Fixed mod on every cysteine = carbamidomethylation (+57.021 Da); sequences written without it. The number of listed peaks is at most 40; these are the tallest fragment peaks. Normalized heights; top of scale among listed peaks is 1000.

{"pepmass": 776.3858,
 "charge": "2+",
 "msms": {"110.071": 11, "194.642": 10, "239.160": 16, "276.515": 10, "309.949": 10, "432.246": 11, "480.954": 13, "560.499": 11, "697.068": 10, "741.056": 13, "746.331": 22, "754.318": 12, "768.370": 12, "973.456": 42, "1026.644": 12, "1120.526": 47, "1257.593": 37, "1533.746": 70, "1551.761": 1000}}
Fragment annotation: y5 at 746.331, y7 at 973.456, y8 at 1120.526, y9 at 1257.593, b4 at 432.246, parent at 1551.761, imm. H at 110.071
Best hit: K[Label:13C(6)15N(2)]GTHFVQLCCQR[Label:13C(6)15N(4)] (prob. 0.90)
Calculated mass: 1550.7565 Da; Mass error: +0.3 ppm; Source protein: Methylcrotonoyl-CoA carboxylase beta chain, mitochondrial (MCCC2, Q9HCC0); Species: Homo sapiens; Neutral mass: 1550.757 Da; Order taken from the database: K1-T3, V6-Q7, L8-R12

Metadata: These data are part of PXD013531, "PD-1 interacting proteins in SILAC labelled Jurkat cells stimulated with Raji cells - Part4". Sample species: Homo sapiens. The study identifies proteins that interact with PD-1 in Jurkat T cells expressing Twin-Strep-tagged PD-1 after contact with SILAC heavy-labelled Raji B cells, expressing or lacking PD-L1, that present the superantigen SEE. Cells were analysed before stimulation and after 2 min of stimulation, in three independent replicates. Experimental condition: strain: Jurkat T cells with heavy-labelled Raji B cells; material: PD-1-OST affinity-purified complexes from cell lysate; extract: Strep-Tactin affinity purification. The digest was prepared with trypsin. Measured on Orbitrap Fusion Lumos. Where isotope peaks gave a fragment's charge, it was converted to its singly charged m/z.